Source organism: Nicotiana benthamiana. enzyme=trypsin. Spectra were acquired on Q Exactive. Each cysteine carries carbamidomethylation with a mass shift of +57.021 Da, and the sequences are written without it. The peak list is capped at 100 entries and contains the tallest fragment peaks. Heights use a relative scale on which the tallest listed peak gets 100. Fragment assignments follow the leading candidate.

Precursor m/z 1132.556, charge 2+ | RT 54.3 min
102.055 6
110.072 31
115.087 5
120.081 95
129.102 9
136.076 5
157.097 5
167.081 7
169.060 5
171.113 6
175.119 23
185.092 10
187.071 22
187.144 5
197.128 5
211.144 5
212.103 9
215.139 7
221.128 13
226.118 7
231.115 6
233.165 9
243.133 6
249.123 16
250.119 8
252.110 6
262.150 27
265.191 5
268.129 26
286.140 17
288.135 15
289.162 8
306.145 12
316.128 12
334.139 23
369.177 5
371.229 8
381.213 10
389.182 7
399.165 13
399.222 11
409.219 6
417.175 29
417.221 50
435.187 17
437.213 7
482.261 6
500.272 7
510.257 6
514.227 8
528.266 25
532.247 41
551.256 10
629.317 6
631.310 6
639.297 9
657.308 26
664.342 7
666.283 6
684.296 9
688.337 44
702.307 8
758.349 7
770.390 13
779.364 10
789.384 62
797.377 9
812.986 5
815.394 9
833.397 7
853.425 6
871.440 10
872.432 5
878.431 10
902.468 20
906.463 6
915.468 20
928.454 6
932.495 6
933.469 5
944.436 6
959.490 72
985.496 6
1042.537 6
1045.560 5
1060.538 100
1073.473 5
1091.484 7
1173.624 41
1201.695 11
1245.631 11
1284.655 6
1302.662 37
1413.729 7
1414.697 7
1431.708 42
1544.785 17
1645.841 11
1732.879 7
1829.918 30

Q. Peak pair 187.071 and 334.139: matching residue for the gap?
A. The step is 147.068; phenylalanine (F) has residue mass 147.068 and matches it.

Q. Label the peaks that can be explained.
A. y1 175.12 | y2 289.16 | y3 417.22 | y5 631.31 | y6 688.34 | y7 789.38 | y8 902.47 | y9 959.49 | y10 1060.54 | y11 1173.62 | y12 1302.66 | y13 1431.71 | y14 1544.79 | y15 1645.84 | y17 1829.92 | y17^2+ 915.47 | b2 187.07 | b3 334.14 | b4 435.19 | b8 833.40 | b10 1091.48 | y12-18 1284.66 | y17-18^2+ 906.46 | b2-18 169.06 | b3-18 316.13 | b4-18 417.18 | b5-18 514.23 | b7-18 702.31 | b8-18 815.39 | b9-18 944.44 | b10-18 1073.47 | a1 102.06 | a3 306.15 | int. GV-28 129.10 | int. GV 157.10 | int. PS-18 167.08 | int. GL 171.11 | int. PS 185.09 | int. TL-28 187.14 | int. TL-18 197.13 | int. TL 215.14 | int. FT-28 221.13 | int. FT-18 231.12 | int. LE 243.13 | int. FT 249.12 | int. TPS-18 268.13 | int. TPS 286.14 | int. LTGV 371.23 | int. PSTL 399.22 | int. PSTLE 528.27 | int. PSTLEE 657.31 | imm. F 120.08

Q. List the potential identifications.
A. EGFTPSTLEEITGLTGVDQNR
Est. probability: 0.99
Alternatives: none

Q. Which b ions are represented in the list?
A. b2, b3, b4, b8 and b10.